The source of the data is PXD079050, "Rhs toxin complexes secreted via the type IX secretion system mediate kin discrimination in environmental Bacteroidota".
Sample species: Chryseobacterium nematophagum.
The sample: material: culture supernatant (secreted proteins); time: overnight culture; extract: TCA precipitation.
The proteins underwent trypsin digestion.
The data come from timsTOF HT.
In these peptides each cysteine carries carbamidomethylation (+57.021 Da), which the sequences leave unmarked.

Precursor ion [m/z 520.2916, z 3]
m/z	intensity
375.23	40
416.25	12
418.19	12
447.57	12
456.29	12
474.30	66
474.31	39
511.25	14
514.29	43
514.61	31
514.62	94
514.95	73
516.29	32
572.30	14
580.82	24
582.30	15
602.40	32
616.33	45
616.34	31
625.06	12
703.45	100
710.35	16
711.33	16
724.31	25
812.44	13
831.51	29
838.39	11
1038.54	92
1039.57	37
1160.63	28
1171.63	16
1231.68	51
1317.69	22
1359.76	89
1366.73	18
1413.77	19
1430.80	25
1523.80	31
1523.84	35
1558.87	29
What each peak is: y3+ at 375.23 | y4+ at 474.31 | y5+ at 602.40 | y6+ at 703.45 | y7+ at 831.51 | y7++ at 416.25 | y9++ at 516.29 | y10+ at 1160.63 | y10++ at 580.82 | y11+ at 1231.68 | y11++ at 616.33 | y12+ at 1359.76 | y13+ at 1430.80 | y4-H2O+ at 456.29 | y10-NH3++ at 572.30 | y13-NH3+ at 1413.77 | b5-NH3+ at 511.25 | b6-NH3+ at 582.30 | b7-H2O+ at 710.35 | b7-NH3+ at 711.33 | b8-H2O+ at 838.39 | b13-H2O+ at 1366.73 | prec-H2O+++ at 514.29 | prec-NH3+++ at 514.61 | prec+ at 1558.87
Interpretation: QAKAEAEQTKVTVR (99%)
Chemical formula: C65H115N21O23 | Calculated monoisotopic mass: 1557.8475 Da | Error: +3.5 ppm | Share of listed intensity explained: 58% | Backbone bonds with an ion: 10 of 13 | Organism: Chryseobacterium nematophagum | Order not fixed by the main ion series: A6-E7, T12-R14